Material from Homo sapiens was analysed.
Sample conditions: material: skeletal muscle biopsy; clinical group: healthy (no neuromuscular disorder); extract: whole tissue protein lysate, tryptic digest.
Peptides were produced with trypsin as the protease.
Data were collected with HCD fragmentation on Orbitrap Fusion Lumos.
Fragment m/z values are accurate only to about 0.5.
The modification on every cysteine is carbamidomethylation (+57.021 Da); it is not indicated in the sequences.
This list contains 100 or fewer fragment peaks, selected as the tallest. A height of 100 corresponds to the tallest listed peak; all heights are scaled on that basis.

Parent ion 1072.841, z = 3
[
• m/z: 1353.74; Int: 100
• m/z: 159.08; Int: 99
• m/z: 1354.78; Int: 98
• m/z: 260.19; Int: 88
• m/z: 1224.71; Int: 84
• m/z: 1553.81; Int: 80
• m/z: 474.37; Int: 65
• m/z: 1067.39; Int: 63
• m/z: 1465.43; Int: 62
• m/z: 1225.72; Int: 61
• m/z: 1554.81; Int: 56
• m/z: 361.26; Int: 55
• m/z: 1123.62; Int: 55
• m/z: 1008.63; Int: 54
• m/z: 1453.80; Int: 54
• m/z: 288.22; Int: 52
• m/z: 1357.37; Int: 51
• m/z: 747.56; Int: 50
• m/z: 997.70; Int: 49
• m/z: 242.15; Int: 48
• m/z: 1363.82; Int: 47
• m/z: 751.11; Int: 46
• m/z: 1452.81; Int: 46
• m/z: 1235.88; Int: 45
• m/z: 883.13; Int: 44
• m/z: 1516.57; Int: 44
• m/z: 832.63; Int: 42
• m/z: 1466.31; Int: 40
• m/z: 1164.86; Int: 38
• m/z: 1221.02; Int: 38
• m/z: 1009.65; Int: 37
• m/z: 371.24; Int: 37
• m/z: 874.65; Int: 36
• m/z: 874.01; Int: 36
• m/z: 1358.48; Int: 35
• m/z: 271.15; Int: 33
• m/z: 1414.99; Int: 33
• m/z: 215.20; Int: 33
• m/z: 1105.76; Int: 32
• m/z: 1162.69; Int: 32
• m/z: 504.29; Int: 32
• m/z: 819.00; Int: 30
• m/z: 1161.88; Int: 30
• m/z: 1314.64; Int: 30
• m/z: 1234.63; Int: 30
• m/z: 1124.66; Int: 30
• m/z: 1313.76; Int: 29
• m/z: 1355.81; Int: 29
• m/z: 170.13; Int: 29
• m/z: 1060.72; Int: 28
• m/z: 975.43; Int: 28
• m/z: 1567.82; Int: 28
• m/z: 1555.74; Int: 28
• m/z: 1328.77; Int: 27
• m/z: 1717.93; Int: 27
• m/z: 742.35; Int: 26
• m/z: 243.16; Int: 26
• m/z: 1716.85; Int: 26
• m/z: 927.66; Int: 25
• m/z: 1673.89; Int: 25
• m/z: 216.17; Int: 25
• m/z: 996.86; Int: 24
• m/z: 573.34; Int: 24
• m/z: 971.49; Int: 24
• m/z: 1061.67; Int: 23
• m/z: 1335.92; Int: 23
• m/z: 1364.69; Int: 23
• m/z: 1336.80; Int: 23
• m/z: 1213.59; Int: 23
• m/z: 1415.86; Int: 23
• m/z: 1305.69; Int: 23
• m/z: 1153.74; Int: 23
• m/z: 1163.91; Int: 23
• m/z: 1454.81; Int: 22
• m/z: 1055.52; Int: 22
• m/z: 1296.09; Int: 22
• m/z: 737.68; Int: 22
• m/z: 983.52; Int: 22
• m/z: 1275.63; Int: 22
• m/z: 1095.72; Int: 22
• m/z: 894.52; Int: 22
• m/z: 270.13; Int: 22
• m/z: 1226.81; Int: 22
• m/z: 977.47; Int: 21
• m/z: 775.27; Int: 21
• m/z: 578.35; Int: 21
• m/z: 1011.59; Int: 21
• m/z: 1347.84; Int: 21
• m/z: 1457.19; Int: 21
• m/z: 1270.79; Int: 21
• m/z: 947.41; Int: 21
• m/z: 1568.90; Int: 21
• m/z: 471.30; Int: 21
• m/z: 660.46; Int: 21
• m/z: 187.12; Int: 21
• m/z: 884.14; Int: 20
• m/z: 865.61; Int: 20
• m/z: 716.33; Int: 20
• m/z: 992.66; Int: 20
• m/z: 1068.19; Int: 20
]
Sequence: WTTDGSEIKTDEHYTVETDNFSSVLTIK
ID confidence: 99%
Modifications: none
Molecular formula: C141H214N34O52
Intensity explained: 55%
Bond coverage: 20 of 27
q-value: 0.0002
Neutral mass: 3215.501 Da
Order not shown by the fragments: W1-T2, S6-E7, I8-D11, T26-K28
Peak labels: 159.08 immonium W; 242.15 y2-H2O; 260.19 y2 or a2; 270.13 b2-H2O; 288.22 b2; 361.26 y3; 371.24 b3-H2O; 474.37 y4; 504.29 b4; 573.34 y5; 660.46 y6; 747.56 y7; 751.11 b13^2; 775.27 b20^3; 832.63 b14^2; 883.13 b15^2; 894.52 y8; 927.66 y16^2; 977.47 y26^3; 996.86 b17^2; 1008.63 y9; 1009.65 y9 M+1; 1123.62 y10; 1124.66 y10 M+1; 1161.88 b20^2; 1221.02 y21^2; 1224.71 y11; 1225.72 y11 M+1; 1234.63 b11; 1235.88 b21^2; 1313.76 b23-H2O^2; 1328.77 y23^2; 1353.74 y12; 1354.78 y12 M+1; 1357.37 y24^2; 1414.99 y25^2; 1452.81 y13; 1465.43 y26^2; 1553.81 y14; 1554.81 y14 M+1; 1716.85 y15; 1717.93 y15 M+1